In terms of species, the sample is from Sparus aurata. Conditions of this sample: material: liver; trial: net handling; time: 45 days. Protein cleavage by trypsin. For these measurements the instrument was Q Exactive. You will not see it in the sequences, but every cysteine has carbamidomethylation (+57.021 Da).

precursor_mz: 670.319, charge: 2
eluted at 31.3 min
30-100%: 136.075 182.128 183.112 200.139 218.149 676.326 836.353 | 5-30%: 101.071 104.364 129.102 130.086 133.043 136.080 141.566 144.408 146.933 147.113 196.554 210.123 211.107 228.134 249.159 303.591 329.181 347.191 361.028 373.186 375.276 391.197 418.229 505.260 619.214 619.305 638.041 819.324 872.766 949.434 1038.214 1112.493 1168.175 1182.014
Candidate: QVYLCGNSAEAK - 99%
Modified residues: only the fixed ones; Molecular formula: C56H90N16O20S; Explained intensity: 72%; Organism: Sparus aurata
Ions assigned:
| m/z | ion |
|---|---|
| 136.075 | immonium Y |
| 200.139 | a2 |
| 836.353 | y8 |
| 676.326 | y7 |
| 218.149 | y2 |
| 949.434 | y9 |
| 228.134 | b2 |
| 210.123 | b2-H2O |
| 1112.493 | y10 |
| 373.186 | b3-H2O |
| 505.260 | y5 |
| 347.191 | y3 |
| 129.102 | y1-H2O |
| 391.197 | b3 |
| 329.181 | y3-H2O |
| 147.113 | y1 |
| 211.107 | b2-NH3 |
| 133.043 | immonium C(cam) |
| 130.086 | y1-NH3 |
| 619.305 | y6 |
| 418.229 | y4 |
| 819.324 | y8-NH3 |
| 101.071 | a1 |